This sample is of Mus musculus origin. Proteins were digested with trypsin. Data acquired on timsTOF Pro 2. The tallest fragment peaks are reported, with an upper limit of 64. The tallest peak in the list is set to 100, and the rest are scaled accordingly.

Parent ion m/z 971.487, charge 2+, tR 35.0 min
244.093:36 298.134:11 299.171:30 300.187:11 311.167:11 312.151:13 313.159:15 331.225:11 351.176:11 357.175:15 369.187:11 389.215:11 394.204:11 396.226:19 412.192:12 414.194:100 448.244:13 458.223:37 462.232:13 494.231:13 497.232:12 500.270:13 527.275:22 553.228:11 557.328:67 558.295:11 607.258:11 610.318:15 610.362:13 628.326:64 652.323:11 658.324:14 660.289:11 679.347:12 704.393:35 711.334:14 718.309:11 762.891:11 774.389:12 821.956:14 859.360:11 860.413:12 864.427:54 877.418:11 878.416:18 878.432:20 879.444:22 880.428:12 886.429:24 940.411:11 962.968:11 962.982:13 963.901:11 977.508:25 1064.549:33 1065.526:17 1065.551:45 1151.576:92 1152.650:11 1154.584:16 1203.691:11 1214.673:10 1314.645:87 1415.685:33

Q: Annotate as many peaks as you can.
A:
557.328,y5
704.393,y6 +F
864.427,y7 +C(cam)
977.508,y8 +L
1064.549,y9 +S
1151.576,y10 +S
1314.645,y11 +Y
1415.685,y12 +T
886.429,y15++ +QDL
299.171,b3 +AVQ
414.194,b4 +D
527.275,b5 +L
628.326,b6 +T
878.432,b8 +YS
877.418,y15-H2O++
610.318,b6-H2O
860.413,b8-H2O
962.968,prec-NH3++
244.093,QD internal
357.175,QDL internal
458.223,QDLT internal

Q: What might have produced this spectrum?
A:
1. AVQDLTYSSLC(cam)FPEAIK | confident

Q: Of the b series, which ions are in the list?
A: b3, b4, b5, b6 and b8.

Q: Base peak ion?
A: The signal at m/z 414.194 is annotated b4: the first 4 residues (AVQD), charge 1+.

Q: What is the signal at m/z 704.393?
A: The ion at m/z 704.393 is y6, corresponding to the last 6 residues (FPEAIK), charge 1+.